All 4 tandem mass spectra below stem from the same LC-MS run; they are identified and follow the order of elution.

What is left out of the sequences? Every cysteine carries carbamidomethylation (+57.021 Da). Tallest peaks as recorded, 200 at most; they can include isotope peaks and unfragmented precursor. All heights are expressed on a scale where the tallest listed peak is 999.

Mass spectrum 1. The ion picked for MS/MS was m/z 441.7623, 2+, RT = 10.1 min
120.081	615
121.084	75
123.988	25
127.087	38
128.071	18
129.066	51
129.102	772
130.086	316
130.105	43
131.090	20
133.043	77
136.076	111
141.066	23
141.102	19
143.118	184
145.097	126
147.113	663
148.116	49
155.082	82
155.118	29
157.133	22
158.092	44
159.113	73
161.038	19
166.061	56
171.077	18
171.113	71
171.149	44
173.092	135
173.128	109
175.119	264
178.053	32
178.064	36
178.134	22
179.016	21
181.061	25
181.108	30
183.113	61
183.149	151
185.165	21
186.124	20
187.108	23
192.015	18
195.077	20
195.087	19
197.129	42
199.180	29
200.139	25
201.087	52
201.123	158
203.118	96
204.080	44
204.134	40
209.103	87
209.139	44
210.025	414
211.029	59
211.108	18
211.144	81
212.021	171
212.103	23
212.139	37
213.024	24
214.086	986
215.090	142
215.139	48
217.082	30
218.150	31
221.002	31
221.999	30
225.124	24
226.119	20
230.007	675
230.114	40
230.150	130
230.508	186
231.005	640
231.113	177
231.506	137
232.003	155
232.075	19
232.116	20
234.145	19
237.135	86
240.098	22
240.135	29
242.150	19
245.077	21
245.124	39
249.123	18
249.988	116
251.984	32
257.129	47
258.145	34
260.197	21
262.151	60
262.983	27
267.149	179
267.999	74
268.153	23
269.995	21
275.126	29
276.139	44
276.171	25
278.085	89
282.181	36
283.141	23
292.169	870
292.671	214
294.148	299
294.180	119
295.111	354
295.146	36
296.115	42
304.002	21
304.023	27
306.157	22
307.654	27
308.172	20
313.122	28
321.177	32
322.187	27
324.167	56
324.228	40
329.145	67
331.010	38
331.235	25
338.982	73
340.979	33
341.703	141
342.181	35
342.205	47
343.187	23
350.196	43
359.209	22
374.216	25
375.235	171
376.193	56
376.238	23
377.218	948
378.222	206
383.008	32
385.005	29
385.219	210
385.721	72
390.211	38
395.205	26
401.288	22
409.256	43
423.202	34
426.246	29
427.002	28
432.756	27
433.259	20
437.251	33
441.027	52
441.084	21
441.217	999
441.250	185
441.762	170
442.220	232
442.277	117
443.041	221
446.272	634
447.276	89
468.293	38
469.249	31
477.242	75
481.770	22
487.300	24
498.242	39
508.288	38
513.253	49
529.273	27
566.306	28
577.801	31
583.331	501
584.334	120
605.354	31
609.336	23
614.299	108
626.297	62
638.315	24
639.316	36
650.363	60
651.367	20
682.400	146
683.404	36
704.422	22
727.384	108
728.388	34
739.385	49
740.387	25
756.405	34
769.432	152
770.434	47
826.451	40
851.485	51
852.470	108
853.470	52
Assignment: LSVHALSR, 99%
Modified residues: none
Matched peaks:
158.09: y1-17
173.13: a2
175.12: y1
183.11: b2-18
201.12: b2
245.12: y2-17
262.15: y2
282.18: b3-18
292.17: y5(2+)
292.67: y5(2+) iso1
306.16: internal SVH-18
308.17: internal VHA
322.19: internal HAL
324.17: internal SVH
341.70: y6(2+)
342.21: y6(2+) iso1
375.24: y3
376.24: y3 iso1
385.22: y7(2+)
385.72: y7(2+) iso1
395.21: internal SVHA
409.26: a4
432.76: precursor-18(2+)
433.26: precursor-18(2+) iso1
437.25: b4
441.76: precursor(2+)
446.27: y4
447.28: y4 iso1
508.29: b5
566.31: y5-17
583.33: y5
584.33: y5 iso1
682.40: y6
683.40: y6 iso1
769.43: y7
770.43: y7 iso1

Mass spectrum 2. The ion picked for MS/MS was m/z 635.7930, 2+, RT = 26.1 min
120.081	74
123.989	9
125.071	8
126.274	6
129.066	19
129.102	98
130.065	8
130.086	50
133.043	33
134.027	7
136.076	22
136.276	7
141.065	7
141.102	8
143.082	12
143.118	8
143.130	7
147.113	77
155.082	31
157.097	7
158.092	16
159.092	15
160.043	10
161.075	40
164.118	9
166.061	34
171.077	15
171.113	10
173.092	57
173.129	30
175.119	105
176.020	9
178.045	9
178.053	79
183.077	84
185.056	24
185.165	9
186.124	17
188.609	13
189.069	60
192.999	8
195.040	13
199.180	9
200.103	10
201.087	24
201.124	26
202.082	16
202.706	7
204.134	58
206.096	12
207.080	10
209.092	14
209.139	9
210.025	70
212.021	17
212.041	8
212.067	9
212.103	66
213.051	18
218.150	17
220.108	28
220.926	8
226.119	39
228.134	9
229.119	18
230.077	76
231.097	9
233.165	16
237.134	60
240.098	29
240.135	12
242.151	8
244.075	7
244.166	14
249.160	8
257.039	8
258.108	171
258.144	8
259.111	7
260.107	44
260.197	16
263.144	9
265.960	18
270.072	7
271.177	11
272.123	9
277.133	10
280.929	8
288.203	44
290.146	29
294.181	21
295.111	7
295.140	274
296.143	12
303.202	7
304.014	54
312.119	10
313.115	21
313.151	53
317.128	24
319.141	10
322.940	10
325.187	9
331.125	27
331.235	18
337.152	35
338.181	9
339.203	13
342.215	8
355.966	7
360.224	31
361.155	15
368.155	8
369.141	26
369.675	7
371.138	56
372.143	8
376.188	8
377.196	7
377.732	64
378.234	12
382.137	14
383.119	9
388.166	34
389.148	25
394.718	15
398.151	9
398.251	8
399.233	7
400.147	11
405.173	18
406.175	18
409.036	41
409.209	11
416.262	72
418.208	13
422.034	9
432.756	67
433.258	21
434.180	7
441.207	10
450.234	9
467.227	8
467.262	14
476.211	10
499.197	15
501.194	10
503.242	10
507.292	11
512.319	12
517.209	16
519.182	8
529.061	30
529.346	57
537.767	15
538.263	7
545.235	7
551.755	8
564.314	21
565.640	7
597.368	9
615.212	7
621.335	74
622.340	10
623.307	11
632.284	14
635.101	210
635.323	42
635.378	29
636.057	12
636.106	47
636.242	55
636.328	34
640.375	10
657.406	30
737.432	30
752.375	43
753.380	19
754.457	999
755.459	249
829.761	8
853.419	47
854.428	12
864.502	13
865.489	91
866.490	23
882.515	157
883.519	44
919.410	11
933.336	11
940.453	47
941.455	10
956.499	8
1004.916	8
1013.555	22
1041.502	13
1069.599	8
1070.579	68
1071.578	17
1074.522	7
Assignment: DNTSTMGGFGVGK, 90%
Modified residues: none
Matched peaks:
120.08: imm(F)
129.10: y1-18
130.09: y1-17
147.11: y1
186.12: y2-18
202.08: a2
204.13: y2
212.07: b2-18
213.05: b2-17
230.08: b2
303.20: y3
313.12: b3-18
331.13: b3
342.22: y4-18
360.22: y4
400.15: b4-18
418.21: y9-18(2+)
501.19: b5-18
507.29: y5
564.31: y6
621.34: y7
622.34: y7 iso1
752.38: y8
753.38: y8 iso1
853.42: y9
854.43: y9 iso1
940.45: y10
941.46: y10 iso1
1041.50: y11
Looks chimeric with: EAGMQPQLQIR (2+, m/z 635.83): y1 175.12, b2 201.09, b3 258.11, y2 288.20, b4 389.15, y3 416.26, b5 517.21, y4 529.35, y5 657.41, y6 754.46, y7 882.52, y8 1013.56, y9 1070.58

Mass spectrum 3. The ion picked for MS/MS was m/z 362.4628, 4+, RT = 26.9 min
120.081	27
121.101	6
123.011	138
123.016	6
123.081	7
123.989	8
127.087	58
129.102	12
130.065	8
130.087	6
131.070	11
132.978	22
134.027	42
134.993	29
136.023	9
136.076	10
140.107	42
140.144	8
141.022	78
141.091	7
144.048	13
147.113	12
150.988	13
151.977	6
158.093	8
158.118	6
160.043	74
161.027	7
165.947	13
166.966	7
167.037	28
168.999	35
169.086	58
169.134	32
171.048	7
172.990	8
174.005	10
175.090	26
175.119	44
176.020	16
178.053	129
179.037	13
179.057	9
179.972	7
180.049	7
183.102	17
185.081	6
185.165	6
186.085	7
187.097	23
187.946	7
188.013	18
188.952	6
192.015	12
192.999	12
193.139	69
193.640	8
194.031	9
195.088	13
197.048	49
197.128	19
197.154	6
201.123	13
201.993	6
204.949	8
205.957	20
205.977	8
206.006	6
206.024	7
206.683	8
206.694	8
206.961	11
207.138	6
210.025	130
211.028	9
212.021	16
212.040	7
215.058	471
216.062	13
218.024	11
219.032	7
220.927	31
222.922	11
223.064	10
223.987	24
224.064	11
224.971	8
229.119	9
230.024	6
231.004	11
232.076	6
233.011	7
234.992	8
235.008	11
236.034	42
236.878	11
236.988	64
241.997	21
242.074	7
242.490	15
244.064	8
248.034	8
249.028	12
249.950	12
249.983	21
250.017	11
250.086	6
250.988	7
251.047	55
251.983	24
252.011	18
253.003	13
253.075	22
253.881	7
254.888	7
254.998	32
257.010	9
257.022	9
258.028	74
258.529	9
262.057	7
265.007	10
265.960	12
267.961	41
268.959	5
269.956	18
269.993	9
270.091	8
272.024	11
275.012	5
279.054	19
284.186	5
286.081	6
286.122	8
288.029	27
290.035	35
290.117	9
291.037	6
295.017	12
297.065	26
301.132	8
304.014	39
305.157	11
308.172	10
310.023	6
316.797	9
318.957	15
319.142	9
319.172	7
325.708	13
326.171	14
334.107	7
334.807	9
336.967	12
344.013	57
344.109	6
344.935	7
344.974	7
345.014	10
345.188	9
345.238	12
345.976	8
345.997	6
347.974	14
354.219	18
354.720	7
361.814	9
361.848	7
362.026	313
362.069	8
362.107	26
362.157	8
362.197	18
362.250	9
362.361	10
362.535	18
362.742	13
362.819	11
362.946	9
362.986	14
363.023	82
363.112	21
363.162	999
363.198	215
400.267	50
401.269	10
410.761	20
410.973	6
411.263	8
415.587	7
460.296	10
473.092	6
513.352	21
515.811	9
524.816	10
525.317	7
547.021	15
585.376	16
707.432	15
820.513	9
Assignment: AMPVEVLGHLPKR, 90%
Modified residues: none
Matched peaks:
158.09: y1-17
175.09: a2
175.12: y1
325.71: y5(2+)
354.22: y6(2+)
354.72: y6(2+) iso1
400.27: y3
401.27: y3 iso1
410.76: y7(2+)
411.26: y7(2+) iso1
415.59: y11(3+)
460.30: y8(2+)
513.35: y4
515.81: y9-18(2+)
524.82: y9(2+)
525.32: y9(2+) iso1
707.43: y6
820.51: y7

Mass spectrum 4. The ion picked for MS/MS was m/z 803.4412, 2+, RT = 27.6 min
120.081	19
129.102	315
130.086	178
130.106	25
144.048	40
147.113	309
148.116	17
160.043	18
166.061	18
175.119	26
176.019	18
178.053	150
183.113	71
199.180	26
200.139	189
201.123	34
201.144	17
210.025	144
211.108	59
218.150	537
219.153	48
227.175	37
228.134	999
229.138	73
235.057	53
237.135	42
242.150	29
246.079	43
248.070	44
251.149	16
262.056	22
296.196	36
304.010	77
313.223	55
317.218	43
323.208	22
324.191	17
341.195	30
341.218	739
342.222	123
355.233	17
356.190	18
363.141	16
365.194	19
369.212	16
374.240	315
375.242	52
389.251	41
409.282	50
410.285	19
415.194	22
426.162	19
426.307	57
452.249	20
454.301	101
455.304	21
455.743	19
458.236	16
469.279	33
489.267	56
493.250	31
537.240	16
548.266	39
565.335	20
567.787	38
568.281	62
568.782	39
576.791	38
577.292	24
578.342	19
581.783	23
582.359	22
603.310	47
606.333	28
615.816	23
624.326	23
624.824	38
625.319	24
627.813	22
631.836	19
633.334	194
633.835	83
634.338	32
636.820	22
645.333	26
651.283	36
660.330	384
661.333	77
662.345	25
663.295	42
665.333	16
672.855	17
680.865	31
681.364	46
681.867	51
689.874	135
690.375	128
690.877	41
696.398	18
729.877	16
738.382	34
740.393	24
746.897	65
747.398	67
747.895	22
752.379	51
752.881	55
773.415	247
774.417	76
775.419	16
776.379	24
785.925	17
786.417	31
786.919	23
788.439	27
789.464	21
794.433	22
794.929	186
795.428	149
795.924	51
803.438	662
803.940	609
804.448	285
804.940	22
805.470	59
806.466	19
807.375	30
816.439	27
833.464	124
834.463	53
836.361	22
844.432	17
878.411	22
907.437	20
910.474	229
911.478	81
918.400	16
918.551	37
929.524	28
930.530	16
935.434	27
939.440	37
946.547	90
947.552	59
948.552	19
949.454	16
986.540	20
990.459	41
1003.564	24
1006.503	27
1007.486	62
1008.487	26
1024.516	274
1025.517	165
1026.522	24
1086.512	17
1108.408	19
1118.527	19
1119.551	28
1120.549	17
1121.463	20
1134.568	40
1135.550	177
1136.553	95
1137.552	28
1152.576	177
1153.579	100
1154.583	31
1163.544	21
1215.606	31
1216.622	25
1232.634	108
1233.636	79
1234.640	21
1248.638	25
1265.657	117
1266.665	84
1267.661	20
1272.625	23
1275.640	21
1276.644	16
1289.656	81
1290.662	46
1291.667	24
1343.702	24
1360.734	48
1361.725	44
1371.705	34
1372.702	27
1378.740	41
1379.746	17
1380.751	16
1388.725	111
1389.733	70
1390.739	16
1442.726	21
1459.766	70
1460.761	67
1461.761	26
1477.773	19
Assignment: LNLLQNHLGNDGVAK, 99%
Modified residues: none
Matched peaks:
129.10: y1-18
130.09: y1-17
130.11: y1-18 iso1
147.11: y1
148.12: y1 iso1
199.18: internal LL-28
200.14: a2
201.12: y2-17
201.14: a2 iso1
211.11: b2-17
218.15: y2
219.15: y2 iso1
227.18: internal LL
228.13: b2
229.14: b2 iso1
242.15: internal LQ
251.15: internal HL
313.22: a3
317.22: y3
323.21: b3-18
324.19: b3-17
341.22: b3
342.22: b3 iso1
355.23: internal LLQ
356.19: internal LQN
365.19: internal NHL
374.24: y4
375.24: y4 iso1
426.31: a4
454.30: b4
455.30: b4 iso1
455.74: y9(2+)
469.28: internal NLLQ
489.27: y5
493.25: internal LQNH
565.34: b5-17
567.79: y11-18(2+)
568.28: y11-17(2+)
568.78: y11-17(2+) iso1
576.79: y11(2+)
577.29: y11(2+) iso1
582.36: b5
603.31: y6
624.33: y12-18(2+)
624.82: y12-17(2+)
633.33: y12(2+)
633.84: y12(2+) iso1
634.34: y12(2+) iso2
636.82: b12-17(2+)
645.33: b12(2+)
660.33: y7
661.33: y7 iso1
680.87: y13-18(2+)
681.36: y13-17(2+)
681.87: y13-17(2+) iso1
689.87: y13(2+)
690.38: y13(2+) iso1
690.88: y13(2+) iso2
696.40: b6
738.38: y14-17(2+)
746.90: y14(2+)
747.40: y14(2+) iso1
747.90: y14(2+) iso2
773.42: y8
774.42: y8 iso1
775.42: y8 iso2
794.43: precursor-18(2+)
794.93: precursor-17(2+)
795.43: precursor-17(2+) iso1
795.92: precursor-17(2+) iso2
803.44: precursor(2+)
803.94: precursor(2+) iso1
804.45: precursor(2+) iso2
805.47: a7
806.47: a7 iso1
816.44: b7-17
833.46: b7
834.46: b7 iso1
910.47: y9
911.48: y9 iso1
918.55: a8
929.52: b8-17
930.53: b8-17 iso1
946.55: b8
947.55: b8 iso1
948.55: b8 iso2
986.54: b9-17
1003.56: b9
1006.50: y10-18
1007.49: y10-17
1008.49: y10-17 iso1
1024.52: y10
1025.52: y10 iso1
1026.52: y10 iso2
1134.57: y11-18
1135.55: y11-17
1136.55: y11-17 iso1
1137.55: y11-17 iso2
1152.58: y11
1153.58: y11 iso1
1154.58: y11 iso2
1215.61: b11-17
1232.63: b11
1233.64: b11 iso1
1234.64: b11 iso2
1248.64: y12-17
1265.66: y12
1266.67: y12 iso1
1267.66: y12 iso2
1272.63: b12-17
1289.66: b12
1290.66: b12 iso1
1291.67: b12 iso2
1360.73: y13-18
1371.71: b13-17
1372.70: b13-17 iso1
1378.74: y13
1379.75: y13 iso1
1380.75: y13 iso2
1388.73: b13
1389.73: b13 iso1
1390.74: b13 iso2
1442.73: b14-17
1459.77: b14
1460.76: b14 iso1
1461.76: b14 iso2

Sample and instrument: Origin (species): Homo sapiens. The sample: material: oocyte (single cell); time: metaphase II; treatment: in vivo maturation. Protease used: trypsin. Fragment spectra were generated by HCD and measured on Q Exactive HF.